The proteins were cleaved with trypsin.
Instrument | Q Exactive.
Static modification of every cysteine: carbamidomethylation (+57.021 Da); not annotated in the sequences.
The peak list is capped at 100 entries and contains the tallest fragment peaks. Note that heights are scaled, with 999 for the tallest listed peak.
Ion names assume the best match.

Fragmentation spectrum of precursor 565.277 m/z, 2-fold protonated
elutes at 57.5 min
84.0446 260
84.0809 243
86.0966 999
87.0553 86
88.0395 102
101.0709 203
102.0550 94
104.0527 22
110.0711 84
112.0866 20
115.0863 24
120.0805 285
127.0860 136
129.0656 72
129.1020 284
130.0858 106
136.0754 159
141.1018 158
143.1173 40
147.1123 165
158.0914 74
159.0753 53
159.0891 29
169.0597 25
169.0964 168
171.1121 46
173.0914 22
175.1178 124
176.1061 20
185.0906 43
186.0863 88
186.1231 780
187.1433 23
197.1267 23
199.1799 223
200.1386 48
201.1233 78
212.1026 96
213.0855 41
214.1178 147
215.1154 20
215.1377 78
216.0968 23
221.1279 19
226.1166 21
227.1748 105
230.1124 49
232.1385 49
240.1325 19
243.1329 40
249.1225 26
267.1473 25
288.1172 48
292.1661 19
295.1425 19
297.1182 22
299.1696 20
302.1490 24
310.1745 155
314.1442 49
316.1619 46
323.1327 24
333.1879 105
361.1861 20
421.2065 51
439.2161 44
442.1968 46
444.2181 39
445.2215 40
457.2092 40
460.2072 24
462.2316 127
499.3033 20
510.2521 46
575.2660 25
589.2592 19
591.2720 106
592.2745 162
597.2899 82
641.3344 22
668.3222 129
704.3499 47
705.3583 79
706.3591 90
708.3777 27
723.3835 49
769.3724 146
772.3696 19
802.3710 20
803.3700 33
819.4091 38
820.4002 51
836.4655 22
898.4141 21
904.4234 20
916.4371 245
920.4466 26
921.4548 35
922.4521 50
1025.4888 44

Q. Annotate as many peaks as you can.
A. y1 at 147.1123 | y2 at 310.1745 | y3 at 439.2161 | y4 at 510.2521 | y5 at 597.2899 | y6 at 668.3222 | y7 at 769.3724 | y8 at 916.4371 | b2 at 214.1178 | b3 at 361.1861 | b4 at 462.2316 | y1-H2O at 129.1020 | y1-NH3 at 130.0858 | y2-H2O at 292.1661 | y3-H2O at 421.2065 | b4-H2O at 444.2181 | b8-H2O at 802.3710 | a1 at 87.0553 | a2 at 186.1231 | a3 at 333.1879 | ASA-H2O internal at 212.1026 | ASA internal at 230.1124 | SAE internal at 288.1172 | Imm-E-H2O at 84.0446 | Imm-K-NH3 at 84.0809 | Imm-E at 102.0550 | Imm-F at 120.0805 | Imm-Y at 136.0754

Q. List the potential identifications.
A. NVFTASAEYK, probability 0.99

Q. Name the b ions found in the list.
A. b2, b3 and b4.

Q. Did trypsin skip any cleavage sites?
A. No missed cleavages.

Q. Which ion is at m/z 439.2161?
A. The ion y3 gives the peak at m/z 439.2161; it corresponds to the last 3 residues (EYK), charge 1+.

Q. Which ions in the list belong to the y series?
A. y1, y2, y3, y4, y5, y6, y7 and y8.